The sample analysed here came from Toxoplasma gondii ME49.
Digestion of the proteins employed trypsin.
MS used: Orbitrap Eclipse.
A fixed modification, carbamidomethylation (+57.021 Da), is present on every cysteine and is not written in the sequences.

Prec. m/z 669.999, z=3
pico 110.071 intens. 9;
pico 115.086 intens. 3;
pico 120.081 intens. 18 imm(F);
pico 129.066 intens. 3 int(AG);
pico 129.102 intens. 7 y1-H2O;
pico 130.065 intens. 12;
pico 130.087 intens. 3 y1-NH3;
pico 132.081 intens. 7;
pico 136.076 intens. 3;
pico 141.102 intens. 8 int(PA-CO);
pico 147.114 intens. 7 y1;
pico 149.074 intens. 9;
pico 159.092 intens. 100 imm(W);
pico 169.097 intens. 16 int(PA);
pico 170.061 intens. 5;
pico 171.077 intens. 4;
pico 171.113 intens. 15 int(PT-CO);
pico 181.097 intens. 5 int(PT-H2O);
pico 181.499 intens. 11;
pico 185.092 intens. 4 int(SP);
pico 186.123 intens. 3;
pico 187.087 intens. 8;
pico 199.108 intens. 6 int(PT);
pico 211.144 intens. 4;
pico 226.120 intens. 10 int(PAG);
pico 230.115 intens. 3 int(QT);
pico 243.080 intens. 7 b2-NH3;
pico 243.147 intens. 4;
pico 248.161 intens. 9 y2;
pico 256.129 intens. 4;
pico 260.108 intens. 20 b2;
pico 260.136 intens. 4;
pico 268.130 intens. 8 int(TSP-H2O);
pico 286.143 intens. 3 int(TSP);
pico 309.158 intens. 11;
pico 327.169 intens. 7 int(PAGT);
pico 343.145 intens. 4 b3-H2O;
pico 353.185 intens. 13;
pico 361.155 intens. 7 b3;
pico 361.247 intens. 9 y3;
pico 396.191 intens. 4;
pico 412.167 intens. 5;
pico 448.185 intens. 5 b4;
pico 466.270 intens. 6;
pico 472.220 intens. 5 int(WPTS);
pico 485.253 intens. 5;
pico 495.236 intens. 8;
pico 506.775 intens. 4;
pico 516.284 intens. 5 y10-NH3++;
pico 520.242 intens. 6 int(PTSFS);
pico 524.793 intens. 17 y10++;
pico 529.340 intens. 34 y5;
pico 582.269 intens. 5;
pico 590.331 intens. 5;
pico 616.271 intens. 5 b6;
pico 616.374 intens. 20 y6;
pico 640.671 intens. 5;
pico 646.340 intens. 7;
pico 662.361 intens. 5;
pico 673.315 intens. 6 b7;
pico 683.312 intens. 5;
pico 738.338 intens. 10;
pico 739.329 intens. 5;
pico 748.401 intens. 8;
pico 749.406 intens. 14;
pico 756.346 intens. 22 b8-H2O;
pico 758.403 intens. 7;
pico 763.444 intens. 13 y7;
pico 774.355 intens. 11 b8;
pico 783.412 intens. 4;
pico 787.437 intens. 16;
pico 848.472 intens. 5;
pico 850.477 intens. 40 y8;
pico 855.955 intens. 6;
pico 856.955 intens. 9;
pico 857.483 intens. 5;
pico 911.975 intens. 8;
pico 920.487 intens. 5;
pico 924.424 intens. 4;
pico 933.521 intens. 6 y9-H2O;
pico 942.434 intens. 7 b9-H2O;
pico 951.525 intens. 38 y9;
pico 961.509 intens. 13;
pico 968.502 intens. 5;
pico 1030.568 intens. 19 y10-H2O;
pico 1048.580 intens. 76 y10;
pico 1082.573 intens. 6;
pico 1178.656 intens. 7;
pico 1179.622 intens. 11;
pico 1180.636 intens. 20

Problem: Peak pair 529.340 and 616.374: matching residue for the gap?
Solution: The spacing comes out at 87.034. That corresponds to serine (S), residue mass 87.032.

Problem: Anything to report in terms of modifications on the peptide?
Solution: No, nothing to report.

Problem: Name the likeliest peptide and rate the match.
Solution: MQTSPAGTWPTSFSPALTK (99%)

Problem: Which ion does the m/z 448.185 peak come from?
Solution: The annotation at m/z 448.185 is b4, which stands for the first 4 residues (MQTS), charge 1+.

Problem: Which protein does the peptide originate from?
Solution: Phosphate carrier, putative (TGME49_278990, A0A125YTR3), residues 311 to 329.